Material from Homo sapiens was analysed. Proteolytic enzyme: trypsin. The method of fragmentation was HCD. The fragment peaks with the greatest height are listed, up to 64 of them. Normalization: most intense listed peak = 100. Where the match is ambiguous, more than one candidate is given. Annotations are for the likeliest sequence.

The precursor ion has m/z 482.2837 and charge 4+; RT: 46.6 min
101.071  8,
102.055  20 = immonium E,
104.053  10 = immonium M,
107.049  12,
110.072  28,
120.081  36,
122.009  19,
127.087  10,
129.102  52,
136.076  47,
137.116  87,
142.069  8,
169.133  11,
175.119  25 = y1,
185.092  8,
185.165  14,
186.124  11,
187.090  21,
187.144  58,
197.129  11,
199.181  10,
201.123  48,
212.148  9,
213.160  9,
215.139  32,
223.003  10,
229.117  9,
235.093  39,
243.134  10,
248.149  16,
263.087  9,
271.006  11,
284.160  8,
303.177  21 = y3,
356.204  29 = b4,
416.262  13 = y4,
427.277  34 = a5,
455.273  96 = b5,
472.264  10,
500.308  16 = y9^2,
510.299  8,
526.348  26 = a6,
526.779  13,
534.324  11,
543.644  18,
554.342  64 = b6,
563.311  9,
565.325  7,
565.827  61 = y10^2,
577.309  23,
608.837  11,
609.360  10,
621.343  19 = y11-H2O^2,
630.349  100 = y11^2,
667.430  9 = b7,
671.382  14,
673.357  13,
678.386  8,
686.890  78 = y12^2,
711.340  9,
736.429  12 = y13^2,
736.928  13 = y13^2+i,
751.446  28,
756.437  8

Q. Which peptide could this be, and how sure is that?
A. RAAGVVLEMIREGKIAGR - firm, 99%

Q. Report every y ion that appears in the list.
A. y1, y3, y4, y9, y10, y11, y12 and y13.

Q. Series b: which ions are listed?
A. b4, b5, b6 and b7.

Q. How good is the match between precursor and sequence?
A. Theoretical m/z 482.2821; mass error +3.3 ppm.

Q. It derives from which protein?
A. RuvB-like 2 (RUVBL2, Q9Y230), residues 54 to 71.